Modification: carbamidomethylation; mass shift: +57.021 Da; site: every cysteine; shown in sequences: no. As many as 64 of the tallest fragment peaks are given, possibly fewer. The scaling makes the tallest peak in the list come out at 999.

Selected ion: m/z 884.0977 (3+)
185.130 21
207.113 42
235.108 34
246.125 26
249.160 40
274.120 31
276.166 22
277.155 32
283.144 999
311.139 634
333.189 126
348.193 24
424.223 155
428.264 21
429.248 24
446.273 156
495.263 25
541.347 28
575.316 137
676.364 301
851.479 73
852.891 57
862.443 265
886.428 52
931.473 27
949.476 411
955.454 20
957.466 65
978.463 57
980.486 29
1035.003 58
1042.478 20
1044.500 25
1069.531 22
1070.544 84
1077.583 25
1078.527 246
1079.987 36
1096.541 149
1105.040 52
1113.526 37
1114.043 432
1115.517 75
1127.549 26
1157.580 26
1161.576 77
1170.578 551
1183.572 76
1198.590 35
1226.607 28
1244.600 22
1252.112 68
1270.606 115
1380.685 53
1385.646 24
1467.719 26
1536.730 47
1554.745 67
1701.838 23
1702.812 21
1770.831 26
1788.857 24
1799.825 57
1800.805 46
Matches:
#1 FYLASIRPETSDSSFSWTELGTR	0.99
Cleavages seen: 19 of 22; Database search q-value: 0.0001; Precursor neutral mass: 2649.271 Da
Matched peaks:
185.130 21 <int. LA>
207.113 42 <int. SF-CO>
235.108 34 <int. SF>
246.125 26 <int. SW-CO>
249.160 40 <int. YL-CO>
274.120 31 <int. SW>
276.166 22 <y2>
277.155 32 <int. YL>
283.144 999 <a2>
311.139 634 <b2>
333.189 126 <y3>
348.193 24 <int. YLA>
424.223 155 <b3>
428.264 21 <y4-H2O>
429.248 24 <y4-NH3>
446.273 156 <y4>
495.263 25 <b4>
541.347 28 <unassigned>
575.316 137 <y5>
676.364 301 <y6>
851.479 73 <b7>
852.891 57 <unassigned>
862.443 265 <y7>
886.428 52 <unassigned>
931.473 27 <y8-H2O>
949.476 411 <y8>
955.454 20 <unassigned>
957.466 65 <unassigned>
978.463 57 <y17^2+>
980.486 29 <unassigned>
1035.003 58 <y18^2+>
1042.478 20 <unassigned>
1044.500 25 <unassigned>
1069.531 22 <unassigned>
1070.544 84 <unassigned>
1077.583 25 <b9>
1078.527 246 <y19^2+>
1079.987 36 <unassigned>
1096.541 149 <y9>
1105.040 52 <y20-H2O^2+>
1113.526 37 <unassigned>
1114.043 432 <y20^2+>
1115.517 75 <unassigned>
1127.549 26 <unassigned>
1157.580 26 <unassigned>
1161.576 77 <unassigned>
1170.578 551 <y21^2+>
1183.572 76 <y10>
1198.590 35 <unassigned>
1226.607 28 <unassigned>
1244.600 22 <unassigned>
1252.112 68 <y22^2+>
1270.606 115 <y11>
1380.685 53 <b12>
1385.646 24 <y12>
1467.719 26 <b13>
1536.730 47 <b14-H2O>
1554.745 67 <b14>
1701.838 23 <unassigned>
1702.812 21 <unassigned>
1770.831 26 <b16-H2O>
1788.857 24 <b16>
1799.825 57 <y16>
1800.805 46 <unassigned>

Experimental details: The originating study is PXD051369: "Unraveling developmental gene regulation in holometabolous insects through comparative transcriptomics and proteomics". Sample from Bombyx mori. Digestion was done with trypsin. Data were collected with HCD fragmentation on Orbitrap Exploris 480.